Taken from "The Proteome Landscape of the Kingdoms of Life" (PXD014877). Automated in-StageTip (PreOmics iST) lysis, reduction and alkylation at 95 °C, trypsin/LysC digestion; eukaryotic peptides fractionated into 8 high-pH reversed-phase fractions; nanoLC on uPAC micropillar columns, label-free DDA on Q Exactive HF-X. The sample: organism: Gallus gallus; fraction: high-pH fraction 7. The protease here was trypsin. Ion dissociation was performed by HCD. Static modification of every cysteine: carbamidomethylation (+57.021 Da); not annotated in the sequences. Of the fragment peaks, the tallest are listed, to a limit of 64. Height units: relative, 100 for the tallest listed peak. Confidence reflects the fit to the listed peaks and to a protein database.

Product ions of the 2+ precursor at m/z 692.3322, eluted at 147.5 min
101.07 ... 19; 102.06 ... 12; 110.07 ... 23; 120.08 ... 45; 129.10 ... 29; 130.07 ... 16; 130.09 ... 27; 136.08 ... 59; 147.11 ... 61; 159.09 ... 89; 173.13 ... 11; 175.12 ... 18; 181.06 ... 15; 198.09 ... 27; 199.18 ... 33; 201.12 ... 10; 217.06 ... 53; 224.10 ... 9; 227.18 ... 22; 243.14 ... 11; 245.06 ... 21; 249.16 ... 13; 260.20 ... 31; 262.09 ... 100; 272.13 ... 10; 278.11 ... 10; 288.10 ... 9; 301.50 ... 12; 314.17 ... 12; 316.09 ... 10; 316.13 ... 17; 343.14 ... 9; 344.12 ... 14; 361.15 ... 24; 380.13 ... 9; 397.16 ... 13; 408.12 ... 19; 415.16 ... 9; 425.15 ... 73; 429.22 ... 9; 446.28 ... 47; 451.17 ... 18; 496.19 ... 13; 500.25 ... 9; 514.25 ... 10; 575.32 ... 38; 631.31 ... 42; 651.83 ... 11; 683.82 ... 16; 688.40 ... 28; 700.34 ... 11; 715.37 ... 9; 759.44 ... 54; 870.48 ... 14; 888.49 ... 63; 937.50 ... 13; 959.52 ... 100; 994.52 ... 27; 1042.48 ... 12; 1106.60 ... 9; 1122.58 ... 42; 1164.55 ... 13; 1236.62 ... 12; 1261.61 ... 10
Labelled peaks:
147.11,y(1) +K
260.20,y(2) +L
446.28,y(3) +W
575.32,y(4) +E
688.40,y(5) +I
759.44,y(6) +A
888.49,y(7) +E
959.52,y(8) +A
1122.58,y(9) +Y
1236.62,y(10) +N
262.09,b(2) +M[+15.9949]N
425.15,b(3) +Y
496.19,b(4) +A
129.10,y(1)-H2O
130.09,y(1)-NH3
870.48,y(7)-H2O
198.09,b(2)-CH4SO
245.06,b(2)-NH3
361.15,b(3)-CH4SO
408.12,b(3)-NH3
397.16,a(3)
683.82,parent-NH3++
243.14,internal-IE
272.13,internal-AEA
278.11,internal-NY
314.17,internal-EAI
316.13,internal-EW
429.22,internal-IEW
500.25,internal-AIEW
102.06,imm(E)
136.08,imm(Y)
159.09,imm(W)
Sequence: M[+15.9949]NYAEAIEWLK (prob. 99%)
Modifications: oxidation on M1 | Error: -3.0 ppm | Share of listed intensity explained: 67% | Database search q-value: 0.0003 | Measured neutral mass: 1382.650 Da